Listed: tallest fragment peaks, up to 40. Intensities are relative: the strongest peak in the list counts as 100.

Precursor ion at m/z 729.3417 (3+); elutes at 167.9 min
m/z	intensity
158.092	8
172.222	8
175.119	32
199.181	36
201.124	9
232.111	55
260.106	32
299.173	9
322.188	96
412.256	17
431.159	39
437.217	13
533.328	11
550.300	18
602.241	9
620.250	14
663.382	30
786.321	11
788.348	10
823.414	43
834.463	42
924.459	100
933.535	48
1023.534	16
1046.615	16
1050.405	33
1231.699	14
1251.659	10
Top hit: C(cam)VLSC(cam)PSMDLVTC(cam)LLDFR [0.99]
Molecular formula: C92H152N24O29S4 | Explained intensity: 72% | Bonds covered: 11 of 17
Ions assigned:
158.092 → y1-NH3
175.119 → y1
201.124 → int LS
232.111 → a2
260.106 → b2
322.188 → y2
431.159 → int PSMD
437.217 → y3
550.300 → y4
602.241 → b5-H2O
620.250 → b5
663.382 → y5
786.321 → b7-H2O
823.414 → y6
924.459 → y7
1023.534 → y8
1050.405 → b9

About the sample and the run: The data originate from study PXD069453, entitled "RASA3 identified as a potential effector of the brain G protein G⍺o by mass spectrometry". The sample analysed here came from Mus musculus. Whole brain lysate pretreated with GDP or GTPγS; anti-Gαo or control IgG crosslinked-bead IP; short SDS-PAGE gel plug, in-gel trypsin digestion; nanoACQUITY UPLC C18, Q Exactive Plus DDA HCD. Sample details: material: whole brain lysate immunoprecipitate; treatment: control IgG IP; extract: gel plug in-gel tryptic digest. Protein digestion was performed with trypsin. Spectra from Q Exactive Plus.